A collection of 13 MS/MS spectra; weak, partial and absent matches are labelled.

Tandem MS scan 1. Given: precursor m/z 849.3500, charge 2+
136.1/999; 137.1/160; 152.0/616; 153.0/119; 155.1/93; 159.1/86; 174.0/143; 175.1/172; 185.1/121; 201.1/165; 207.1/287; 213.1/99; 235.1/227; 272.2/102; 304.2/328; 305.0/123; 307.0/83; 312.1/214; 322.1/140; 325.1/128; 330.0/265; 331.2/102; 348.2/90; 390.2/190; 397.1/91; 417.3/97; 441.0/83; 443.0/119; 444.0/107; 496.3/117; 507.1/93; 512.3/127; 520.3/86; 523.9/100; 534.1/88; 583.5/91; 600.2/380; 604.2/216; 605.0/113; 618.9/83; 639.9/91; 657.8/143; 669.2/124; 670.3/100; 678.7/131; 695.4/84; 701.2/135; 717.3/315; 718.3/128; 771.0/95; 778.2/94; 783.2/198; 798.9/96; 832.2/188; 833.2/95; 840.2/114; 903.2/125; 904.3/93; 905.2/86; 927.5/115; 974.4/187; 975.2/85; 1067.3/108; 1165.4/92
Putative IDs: {"SFSLAS(ph)SGNS(ph)PISQR": "80%", "SFSLAS(ph)S(ph)GNSPISQR": "10%", "SFS(ph)LASSGNS(ph)PISQR": "5%"}
Source protein: Oxysterol-binding protein-related protein 11 (Osbpl11, Q8CI95)
Protein positions: 177-191
Annotated peaks, assuming the first:
175.1 → y1
207.1 → a2
235.1 → b2
304.2 → b3-H2O
322.1 → b3
390.2 → y3
417.3 → b4-H2O
600.2 → y5
639.9 → y12-H3PO4++
840.2 → prec-H2O++
927.5 → y9-H3PO4
1165.4 → y11-H3PO4

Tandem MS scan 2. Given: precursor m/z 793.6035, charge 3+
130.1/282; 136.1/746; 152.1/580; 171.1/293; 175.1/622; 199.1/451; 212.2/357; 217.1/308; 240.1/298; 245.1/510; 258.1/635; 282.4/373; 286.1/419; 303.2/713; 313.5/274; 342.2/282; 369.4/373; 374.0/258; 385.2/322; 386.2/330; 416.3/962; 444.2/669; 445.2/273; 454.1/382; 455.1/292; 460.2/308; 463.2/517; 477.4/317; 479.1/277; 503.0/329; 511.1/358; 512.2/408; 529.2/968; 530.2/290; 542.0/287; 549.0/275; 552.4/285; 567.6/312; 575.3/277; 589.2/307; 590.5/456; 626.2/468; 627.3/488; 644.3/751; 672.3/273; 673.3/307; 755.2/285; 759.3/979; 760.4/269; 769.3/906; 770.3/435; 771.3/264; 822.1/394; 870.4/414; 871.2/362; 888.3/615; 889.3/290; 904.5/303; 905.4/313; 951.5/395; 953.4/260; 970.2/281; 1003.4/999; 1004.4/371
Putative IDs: {"RTS(ph)S(ph)DDES(ph)EEDEDDLLQR": "55%", "RT(ph)SS(ph)DDES(ph)EEDEDDLLQR": "20%", "RT(ph)S(ph)SDDES(ph)EEDEDDLLQR": "15%"}
Source protein: U3 small nucleolar RNA-associated protein 18 homolog (Utp18, Q5SSI6)
Protein positions: 199-216
Annotated peaks, assuming the first:
175.1 → y1
240.1 → b2-H2O
258.1 → b2
303.2 → y2
416.3 → y3
529.2 → y4
530.2 → y4 M+1
575.3 → b9-H3PO4++
644.3 → y5
759.3 → y6
760.4 → y6 M+1
822.1 → b6
888.3 → y7
889.3 → y7 M+1
1003.4 → y8
1004.4 → y8 M+1

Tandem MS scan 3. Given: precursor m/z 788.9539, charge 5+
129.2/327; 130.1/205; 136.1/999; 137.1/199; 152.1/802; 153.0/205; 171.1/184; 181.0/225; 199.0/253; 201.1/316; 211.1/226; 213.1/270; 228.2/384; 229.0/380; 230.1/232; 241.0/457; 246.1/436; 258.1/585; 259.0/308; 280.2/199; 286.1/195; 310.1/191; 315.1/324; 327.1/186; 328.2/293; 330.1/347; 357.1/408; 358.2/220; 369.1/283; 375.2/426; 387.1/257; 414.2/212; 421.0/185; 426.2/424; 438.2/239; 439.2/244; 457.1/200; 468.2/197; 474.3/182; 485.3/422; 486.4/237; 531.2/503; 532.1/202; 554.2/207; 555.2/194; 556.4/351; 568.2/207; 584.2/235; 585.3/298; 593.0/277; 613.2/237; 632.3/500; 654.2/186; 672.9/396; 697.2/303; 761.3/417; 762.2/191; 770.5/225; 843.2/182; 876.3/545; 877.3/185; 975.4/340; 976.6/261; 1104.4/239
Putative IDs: unidentified

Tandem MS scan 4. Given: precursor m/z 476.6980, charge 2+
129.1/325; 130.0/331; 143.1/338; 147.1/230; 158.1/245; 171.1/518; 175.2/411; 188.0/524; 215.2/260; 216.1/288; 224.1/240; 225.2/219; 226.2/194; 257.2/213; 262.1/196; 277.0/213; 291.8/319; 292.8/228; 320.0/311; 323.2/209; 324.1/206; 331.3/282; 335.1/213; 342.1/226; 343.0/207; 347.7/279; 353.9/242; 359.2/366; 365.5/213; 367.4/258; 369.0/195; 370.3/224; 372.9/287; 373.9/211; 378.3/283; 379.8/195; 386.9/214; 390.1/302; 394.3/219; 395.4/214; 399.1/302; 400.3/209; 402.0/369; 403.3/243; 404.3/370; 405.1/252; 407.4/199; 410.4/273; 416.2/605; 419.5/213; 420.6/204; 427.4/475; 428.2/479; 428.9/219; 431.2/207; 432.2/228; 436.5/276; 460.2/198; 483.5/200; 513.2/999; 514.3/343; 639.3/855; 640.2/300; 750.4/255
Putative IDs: {"NTGS(ph)PGPSR": "98%"}
Elemental formula: C34H58N13O17P
Intensity explained: 34%
Cleavages seen: 6 of 8
Source protein: Receptor-interacting serine/threonine-protein kinase 2 (Ripk2, P58801)
Protein positions: 353-361
Annotated peaks:
158.1 → y1-NH3
175.2 → y1
188.0 → a2
216.1 → b2
257.2 → y5++
262.1 → y2
291.8 → y6-H3PO4++
342.1 → b4-H3PO4
359.2 → y3
416.2 → y4
428.2 → prec-H3PO4++
513.2 → y5
514.3 → y5 M+1
639.3 → y7-H3PO4
640.2 → y7-H3PO4 M+1

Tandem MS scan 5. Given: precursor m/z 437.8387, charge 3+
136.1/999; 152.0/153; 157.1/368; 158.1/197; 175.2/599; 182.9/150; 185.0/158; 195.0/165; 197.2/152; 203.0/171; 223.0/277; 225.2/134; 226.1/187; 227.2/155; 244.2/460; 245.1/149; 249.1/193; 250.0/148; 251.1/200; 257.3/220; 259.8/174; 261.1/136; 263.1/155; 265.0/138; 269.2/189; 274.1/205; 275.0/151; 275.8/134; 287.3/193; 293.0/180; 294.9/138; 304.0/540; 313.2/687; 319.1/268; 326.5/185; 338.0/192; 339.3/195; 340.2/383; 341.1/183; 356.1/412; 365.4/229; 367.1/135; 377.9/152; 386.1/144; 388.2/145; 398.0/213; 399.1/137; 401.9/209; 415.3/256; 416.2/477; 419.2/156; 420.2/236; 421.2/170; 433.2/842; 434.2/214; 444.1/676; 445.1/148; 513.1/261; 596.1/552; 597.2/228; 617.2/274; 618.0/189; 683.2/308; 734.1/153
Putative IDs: {"RSSMS(ph)SYEER": "55%", "RSS(ph)MSSYEER": "25%", "RS(ph)SMSSYEER": "10%", "RSSMSS(ph)YEER": "5%"}
Source protein: Fasciculation and elongation protein zeta-2 (Fez2, Q6TYB5)
Protein positions: 198-207
Annotated peaks, assuming the first:
136.1 → Y immonium
157.1 → y1-H2O
175.2 → y1
226.1 → b2-H2O
244.2 → b2
304.0 → y2
313.2 → b3-H2O
433.2 → y3
434.2 → y3 M+1
444.1 → b4-H2O
445.1 → b4-H2O M+1
596.1 → y4
597.2 → y4 M+1
683.2 → y5

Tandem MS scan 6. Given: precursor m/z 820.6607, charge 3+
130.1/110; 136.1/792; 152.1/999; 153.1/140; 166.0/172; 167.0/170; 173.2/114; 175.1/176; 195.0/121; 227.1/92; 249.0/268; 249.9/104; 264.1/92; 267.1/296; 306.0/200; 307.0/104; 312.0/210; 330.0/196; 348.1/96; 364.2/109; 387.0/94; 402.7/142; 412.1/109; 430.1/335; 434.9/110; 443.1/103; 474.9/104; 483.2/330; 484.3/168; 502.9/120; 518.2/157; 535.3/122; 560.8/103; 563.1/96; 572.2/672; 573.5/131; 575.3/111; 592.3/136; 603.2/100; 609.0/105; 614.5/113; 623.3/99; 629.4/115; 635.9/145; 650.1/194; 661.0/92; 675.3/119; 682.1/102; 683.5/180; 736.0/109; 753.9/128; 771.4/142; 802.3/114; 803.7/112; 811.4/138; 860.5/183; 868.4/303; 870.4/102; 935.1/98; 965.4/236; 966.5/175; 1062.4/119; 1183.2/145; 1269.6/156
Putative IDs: {"EHYPVS(ph)S(ph)PSS(ph)PSPPAQPGGVSR": "35%", "EHYPVSS(ph)PSS(ph)PS(ph)PPAQPGGVSR": "15%", "EHYPVS(ph)SPSS(ph)PS(ph)PPAQPGGVSR": "15%", "EHYPVS(ph)S(ph)PS(ph)SPSPPAQPGGVSR": "10%", "none of these": "25%"}
Annotated peaks, assuming the first:
136.1 → Y immonium
175.1 → y1
249.0 → b2-H2O
264.1 → b4++
267.1 → b2
348.1 → b6-H3PO4++
412.1 → b3-H2O
430.1 → b3
434.9 → y9++
483.2 → y10++
572.2 → y6
575.3 → y12++
771.4 → y8
868.4 → y9
965.4 → y10
966.5 → y10 M+1

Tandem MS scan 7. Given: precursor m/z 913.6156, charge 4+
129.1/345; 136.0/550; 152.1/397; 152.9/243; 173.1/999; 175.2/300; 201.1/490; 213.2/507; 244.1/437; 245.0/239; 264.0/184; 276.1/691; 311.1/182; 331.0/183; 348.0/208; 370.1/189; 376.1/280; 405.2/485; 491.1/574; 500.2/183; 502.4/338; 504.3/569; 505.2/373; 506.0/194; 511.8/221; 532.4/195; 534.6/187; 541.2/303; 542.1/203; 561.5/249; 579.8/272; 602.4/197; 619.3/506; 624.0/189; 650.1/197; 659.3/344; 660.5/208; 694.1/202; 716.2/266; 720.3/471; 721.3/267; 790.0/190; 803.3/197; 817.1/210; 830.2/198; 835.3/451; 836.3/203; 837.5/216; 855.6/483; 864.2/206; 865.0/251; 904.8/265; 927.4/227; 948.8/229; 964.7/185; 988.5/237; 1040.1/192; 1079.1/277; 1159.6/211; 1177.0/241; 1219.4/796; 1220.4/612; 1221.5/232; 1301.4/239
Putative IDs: unidentified

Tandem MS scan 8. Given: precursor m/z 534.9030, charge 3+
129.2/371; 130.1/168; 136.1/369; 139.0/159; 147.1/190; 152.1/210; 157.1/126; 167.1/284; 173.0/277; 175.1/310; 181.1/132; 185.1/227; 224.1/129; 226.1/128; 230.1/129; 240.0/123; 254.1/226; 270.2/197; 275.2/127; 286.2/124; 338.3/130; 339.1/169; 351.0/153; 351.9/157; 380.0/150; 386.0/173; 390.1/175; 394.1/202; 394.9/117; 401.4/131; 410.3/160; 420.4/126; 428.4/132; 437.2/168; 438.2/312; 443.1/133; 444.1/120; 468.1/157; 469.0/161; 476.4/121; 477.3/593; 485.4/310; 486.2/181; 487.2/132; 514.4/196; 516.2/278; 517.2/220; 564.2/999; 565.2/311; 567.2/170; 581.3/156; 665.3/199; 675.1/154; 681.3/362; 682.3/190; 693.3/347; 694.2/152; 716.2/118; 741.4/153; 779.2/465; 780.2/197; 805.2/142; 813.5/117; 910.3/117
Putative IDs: {"RLS(ph)VENMESSSQR": "99%"}
Elemental formula: C59H104N21O27PS
Intensity explained: 43%
Cleavages seen: 9 of 12
Source protein: E3 ubiquitin-protein ligase RLIM (Rlim, Q9WTV7)
Protein positions: 161-173
Annotated peaks:
129.2 → a1
152.1 → y2++
157.1 → y1-H2O
175.1 → y1
270.2 → b2
390.1 → b6++ or y3
437.2 → b3
438.2 → b4-H3PO4
477.3 → y4
564.2 → y5
565.2 → y5 M+1
665.3 → b5
681.3 → b6-H3PO4
682.3 → b6-H3PO4 M+1
693.3 → y6
694.2 → y6 M+1
779.2 → b6
780.2 → b6 M+1
910.3 → b7

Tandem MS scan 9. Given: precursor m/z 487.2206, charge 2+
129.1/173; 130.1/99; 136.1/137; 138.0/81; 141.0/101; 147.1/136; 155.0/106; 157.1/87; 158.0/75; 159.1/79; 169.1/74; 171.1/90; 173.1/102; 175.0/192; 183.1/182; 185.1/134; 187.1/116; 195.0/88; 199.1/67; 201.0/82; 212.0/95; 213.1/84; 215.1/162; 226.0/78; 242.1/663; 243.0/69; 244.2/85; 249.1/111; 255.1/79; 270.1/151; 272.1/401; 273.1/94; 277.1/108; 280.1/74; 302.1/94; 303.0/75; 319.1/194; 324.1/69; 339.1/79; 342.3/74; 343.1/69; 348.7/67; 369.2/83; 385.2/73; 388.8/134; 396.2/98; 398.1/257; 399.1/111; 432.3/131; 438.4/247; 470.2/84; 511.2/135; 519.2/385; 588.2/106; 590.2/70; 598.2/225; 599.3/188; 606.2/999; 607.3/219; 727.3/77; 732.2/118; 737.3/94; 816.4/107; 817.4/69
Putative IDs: {"SS(ph)ISSISGR": "65%", "S(ph)SISSISGR": "35%"}
Source protein: Pleckstrin homology-like domain family B member 2 (Phldb2, Q8K1N2)
Protein positions: 410-418
Annotated peaks, assuming the first:
157.1 → y1-H2O or b2-H3PO4
175.0 → y1
215.1 → y2-NH3
255.1 → b2
270.1 → b3-H3PO4
302.1 → y3-NH3
319.1 → y3
432.3 → y4
438.4 → prec-H3PO4++
519.2 → y5
588.2 → y6-H2O
606.2 → y6
607.3 → y6 M+1

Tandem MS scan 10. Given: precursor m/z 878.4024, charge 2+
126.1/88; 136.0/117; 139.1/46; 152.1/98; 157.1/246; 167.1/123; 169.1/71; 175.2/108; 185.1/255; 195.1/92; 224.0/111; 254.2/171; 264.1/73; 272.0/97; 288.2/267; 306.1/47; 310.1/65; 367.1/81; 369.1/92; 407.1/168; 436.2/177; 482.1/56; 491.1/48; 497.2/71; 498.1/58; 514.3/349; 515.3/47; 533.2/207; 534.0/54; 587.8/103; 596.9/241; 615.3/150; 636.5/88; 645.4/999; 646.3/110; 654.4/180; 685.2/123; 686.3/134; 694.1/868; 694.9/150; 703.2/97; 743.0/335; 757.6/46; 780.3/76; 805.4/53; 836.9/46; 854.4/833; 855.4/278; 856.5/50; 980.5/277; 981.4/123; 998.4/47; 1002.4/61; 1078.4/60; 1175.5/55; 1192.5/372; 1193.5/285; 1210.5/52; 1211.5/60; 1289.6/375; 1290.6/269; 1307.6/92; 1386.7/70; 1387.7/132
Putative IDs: {"SPSPPPDGS(ph)PAATPEIR": "99%"}
Elemental formula: C72H115N20O29P
Intensity explained: 68%
Cleavages seen: 12 of 16
Source protein: Myc box-dependent-interacting protein 1 (Bin1, O08539)
Protein positions: 296-312
Annotated peaks:
157.1 → a2 or y1-H2O
167.1 → b2-H2O
175.2 → y1
185.1 → b2
254.2 → b3-H2O
272.0 → b3
288.2 → y2
369.1 → b4
497.2 → y4-NH3
514.3 → y4
515.3 → y4 M+1
596.9 → y12-H3PO4++
615.3 → y5
645.4 → y13-H3PO4++
686.3 → y6
694.1 → y14-H3PO4++ or y13++
743.0 → y14++
757.6 → y7
854.4 → y8
855.4 → y8 M+1
980.5 → y10-H3PO4
1078.4 → y10
1175.5 → y11-H2O
1192.5 → y12-H3PO4
1193.5 → y11
1289.6 → y13-H3PO4
1386.7 → y14-H3PO4
1387.7 → y13

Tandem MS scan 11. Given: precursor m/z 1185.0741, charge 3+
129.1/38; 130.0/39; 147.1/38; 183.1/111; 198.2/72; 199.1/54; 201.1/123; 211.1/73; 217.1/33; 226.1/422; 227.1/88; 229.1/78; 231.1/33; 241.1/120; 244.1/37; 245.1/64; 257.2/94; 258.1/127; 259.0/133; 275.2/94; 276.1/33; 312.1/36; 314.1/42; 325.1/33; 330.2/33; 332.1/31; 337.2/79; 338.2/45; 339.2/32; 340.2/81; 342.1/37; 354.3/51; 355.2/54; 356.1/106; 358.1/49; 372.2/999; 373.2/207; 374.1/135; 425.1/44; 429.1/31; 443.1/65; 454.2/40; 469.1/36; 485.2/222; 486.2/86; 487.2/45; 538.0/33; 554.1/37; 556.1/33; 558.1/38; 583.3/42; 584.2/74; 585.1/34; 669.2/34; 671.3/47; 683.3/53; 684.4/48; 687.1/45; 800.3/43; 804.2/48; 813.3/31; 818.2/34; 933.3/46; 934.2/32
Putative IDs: no peptide assigned

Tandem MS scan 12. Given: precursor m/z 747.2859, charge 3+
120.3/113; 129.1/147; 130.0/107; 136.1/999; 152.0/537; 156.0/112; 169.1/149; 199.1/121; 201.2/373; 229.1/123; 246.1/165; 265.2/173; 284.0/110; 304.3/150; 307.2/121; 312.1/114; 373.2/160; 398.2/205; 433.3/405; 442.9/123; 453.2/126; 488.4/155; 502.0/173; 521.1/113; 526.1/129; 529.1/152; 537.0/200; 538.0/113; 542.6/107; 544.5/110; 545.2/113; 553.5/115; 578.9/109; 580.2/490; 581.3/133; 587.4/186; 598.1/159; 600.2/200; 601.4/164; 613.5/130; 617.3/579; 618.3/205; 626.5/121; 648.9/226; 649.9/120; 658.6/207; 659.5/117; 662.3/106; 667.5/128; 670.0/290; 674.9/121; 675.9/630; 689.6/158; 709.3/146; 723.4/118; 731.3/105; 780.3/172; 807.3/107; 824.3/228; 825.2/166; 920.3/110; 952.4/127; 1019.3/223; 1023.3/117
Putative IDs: {"RFPTDYAS(ph)TS(ph)EDEFGSNR isolated at M+1": "40%", "RFPTDYAS(ph)T(ph)SEDEFGSNR isolated at M+1": "35%", "RFPTDYAST(ph)S(ph)EDEFGSNR isolated at M+1": "15%"}
Source protein: Centrosomal protein of 170 kDa (Cep170, Q6A065)
Protein positions: 1222-1239
Annotated peaks, assuming the first:
129.1 → a1
136.1 → Y immonium
201.2 → b3++
373.2 → a3
433.3 → y4
580.2 → y5
581.3 → y5 M+1
600.2 → b5-NH3
617.3 → b5
618.3 → b5 M+1
709.3 → y6
780.3 → b6
807.3 → y7-NH3
824.3 → y7
920.3 → y15++ or b8-H3PO4

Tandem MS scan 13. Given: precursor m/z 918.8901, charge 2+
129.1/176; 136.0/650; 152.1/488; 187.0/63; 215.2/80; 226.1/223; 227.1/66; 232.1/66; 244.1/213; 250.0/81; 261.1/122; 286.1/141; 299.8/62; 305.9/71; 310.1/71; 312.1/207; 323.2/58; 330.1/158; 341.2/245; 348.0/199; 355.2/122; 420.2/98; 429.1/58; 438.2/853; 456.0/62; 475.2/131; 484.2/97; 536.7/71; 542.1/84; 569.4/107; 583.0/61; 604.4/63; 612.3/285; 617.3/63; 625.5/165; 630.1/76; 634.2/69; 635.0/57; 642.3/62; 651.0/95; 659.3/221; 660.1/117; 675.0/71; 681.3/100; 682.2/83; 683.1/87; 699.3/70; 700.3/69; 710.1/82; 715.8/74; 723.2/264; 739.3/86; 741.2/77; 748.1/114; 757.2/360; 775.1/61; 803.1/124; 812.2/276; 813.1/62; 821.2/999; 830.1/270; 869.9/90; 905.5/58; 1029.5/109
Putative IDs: {"RES(ph)EKS(ph)LENETLNK": "95%"}
Elemental formula: C68H119N21O34P2
Intensity explained: 16%
Cleavages seen: 5 of 13
Source protein: Eukaryotic translation initiation factor 4B (Eif4b, Q8BGD9)
Protein positions: 440-453
Annotated peaks:
129.1 → a1 or y1-H2O
244.1 → y2-NH3
261.1 → y2
286.1 → b2
355.2 → b3-H3PO4
475.2 → y4
484.2 → b4-H3PO4
604.4 → y5
612.3 → b5-H3PO4
710.1 → b5
869.9 → prec-H3PO4++
1029.5 → y9-H3PO4

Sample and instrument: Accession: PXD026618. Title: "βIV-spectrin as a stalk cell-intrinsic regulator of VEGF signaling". The sample originates from Mus musculus. Mass spectrometer used: Orbitrap Fusion Lumos. The fragment scans are low resolution (about ±0.5 m/z).